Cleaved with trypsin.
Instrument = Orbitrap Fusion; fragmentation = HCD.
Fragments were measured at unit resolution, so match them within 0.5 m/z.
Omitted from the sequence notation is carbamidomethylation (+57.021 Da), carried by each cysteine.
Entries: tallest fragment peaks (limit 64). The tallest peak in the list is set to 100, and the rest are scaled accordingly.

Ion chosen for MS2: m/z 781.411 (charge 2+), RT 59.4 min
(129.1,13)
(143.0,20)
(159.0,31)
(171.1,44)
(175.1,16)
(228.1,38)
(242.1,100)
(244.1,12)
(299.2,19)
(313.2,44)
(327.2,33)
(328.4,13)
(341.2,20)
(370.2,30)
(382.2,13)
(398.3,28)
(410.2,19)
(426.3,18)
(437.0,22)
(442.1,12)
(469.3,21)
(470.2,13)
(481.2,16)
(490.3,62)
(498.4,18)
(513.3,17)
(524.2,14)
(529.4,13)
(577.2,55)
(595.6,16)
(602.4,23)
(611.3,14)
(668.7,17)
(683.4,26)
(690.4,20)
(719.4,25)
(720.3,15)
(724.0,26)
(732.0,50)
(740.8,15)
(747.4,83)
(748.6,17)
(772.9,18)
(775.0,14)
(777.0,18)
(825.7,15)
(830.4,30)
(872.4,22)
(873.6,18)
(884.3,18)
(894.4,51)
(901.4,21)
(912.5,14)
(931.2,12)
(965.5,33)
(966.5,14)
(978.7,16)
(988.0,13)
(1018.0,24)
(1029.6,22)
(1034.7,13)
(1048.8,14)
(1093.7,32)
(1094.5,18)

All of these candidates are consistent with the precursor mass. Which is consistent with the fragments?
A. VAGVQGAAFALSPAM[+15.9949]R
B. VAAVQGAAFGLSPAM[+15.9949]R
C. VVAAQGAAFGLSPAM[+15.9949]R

B: VAAVQGAAFGLSPAM[+15.9949]R.

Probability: 99%
Annotated peaks: 242.1 [b3], 747.4 [y7], 490.3 [y4], 577.2 [y5], 894.4 [y8], 732.0 [y15 2+], 171.1 [b2], 313.2 [a4], 965.5 [y9], 1093.7 [y11], 872.4 [b10], 469.3 [b5], 143.0 [a2], 341.2 [b4], 690.4 [y6], 498.4 [a6], 1094.5 [y11 iso1], 748.6 [y7 iso1], 175.1 [y1], 611.3 [y12 2+], 966.5 [y9 iso1]